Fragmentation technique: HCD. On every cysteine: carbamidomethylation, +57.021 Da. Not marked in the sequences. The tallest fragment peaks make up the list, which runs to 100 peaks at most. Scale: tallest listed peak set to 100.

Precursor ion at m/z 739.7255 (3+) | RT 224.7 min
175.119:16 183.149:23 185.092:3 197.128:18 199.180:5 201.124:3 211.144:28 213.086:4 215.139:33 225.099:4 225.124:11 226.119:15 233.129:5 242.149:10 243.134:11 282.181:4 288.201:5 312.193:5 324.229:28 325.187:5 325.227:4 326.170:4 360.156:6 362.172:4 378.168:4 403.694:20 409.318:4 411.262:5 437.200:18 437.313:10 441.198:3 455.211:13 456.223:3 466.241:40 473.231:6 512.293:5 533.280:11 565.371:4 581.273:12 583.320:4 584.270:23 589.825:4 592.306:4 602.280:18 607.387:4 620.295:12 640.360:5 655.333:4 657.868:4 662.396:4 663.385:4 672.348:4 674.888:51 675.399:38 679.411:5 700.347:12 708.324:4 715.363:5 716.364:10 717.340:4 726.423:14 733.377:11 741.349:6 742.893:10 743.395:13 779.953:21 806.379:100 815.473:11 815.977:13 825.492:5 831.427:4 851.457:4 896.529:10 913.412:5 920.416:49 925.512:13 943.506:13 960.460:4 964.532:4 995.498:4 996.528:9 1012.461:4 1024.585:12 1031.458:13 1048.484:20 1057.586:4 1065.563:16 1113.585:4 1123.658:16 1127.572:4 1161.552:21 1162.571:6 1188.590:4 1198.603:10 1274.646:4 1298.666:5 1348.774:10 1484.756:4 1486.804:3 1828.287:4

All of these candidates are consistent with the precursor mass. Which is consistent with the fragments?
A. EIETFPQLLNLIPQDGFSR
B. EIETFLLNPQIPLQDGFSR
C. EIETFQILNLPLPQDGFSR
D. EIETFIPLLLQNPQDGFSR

Choice D (EIETFIPLLLQNPQDGFSR).

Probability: 99%
Fragment assignments: y1 175.12, internal IP-CO 183.15, internal IP 211.14, a2 215.14, b2-H2O 225.12, internal PQ 226.12, internal LQ 242.15, b2 243.13, internal IPL 324.23, internal ETF-H2O 360.16, internal ETF 378.17, y7++ 403.69, internal IPLL 437.31, b4-H2O 455.21, y4 466.24, b4 473.23, internal PLLLQ 565.37, y5 581.27, b5-H2O 602.28, b5 620.30, internal PLLLQN 679.41, b6-H2O 715.36, b6 733.38, y13++ 742.89, y13++ iso1 743.40, y7 806.38, y8 920.42, b8-H2O 925.51, b8 943.51, y9-NH3 1031.46, y9 1048.48, y10 1161.55, y11 1274.65